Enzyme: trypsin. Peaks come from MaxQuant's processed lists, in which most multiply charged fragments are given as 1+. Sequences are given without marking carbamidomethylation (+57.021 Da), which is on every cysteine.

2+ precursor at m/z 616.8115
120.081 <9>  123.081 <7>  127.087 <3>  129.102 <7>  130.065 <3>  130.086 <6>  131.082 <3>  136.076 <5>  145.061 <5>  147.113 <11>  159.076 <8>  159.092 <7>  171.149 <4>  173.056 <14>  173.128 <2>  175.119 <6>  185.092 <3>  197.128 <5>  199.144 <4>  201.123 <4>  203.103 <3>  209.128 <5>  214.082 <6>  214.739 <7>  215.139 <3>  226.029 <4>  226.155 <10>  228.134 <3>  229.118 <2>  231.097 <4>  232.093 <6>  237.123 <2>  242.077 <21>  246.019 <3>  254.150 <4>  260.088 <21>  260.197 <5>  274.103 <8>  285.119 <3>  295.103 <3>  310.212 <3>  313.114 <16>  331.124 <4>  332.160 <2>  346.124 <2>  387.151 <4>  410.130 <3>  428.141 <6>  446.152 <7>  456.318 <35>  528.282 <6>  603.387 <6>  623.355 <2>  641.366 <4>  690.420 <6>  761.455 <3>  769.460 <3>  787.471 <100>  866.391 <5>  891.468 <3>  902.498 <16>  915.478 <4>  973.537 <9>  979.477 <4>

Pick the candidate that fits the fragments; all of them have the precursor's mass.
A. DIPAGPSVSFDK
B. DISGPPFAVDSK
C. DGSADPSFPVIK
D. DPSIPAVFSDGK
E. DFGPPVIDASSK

Chosen: C (DGSADPSFPVIK). The b and y ions that match come to 2 for A, 2 for B, 12 for C, 1 for D and 1 for E.

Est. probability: 0.99
Peak labels: F immonium 120.081, y1-H2O 129.102, y1-NH3 130.086, internal SA-CO 131.082, a2 145.061, y1 147.113, internal SA 159.076, b2 173.056, internal PS 185.092, internal PV 197.128, a3 232.093, b3-H2O 242.077, b3 260.088, y2 260.197, internal SAD 274.103, internal PVI 310.212, b4-H2O 313.114, b4 331.124, internal PSF 332.160, b5-H2O 428.141, b5 446.152, y4 456.318, internal PSFPV 528.282, y5 603.387, internal PSFPVI 641.366, y6 690.420, y7-H2O 769.460, y7 787.471, y8 902.498, y9 973.537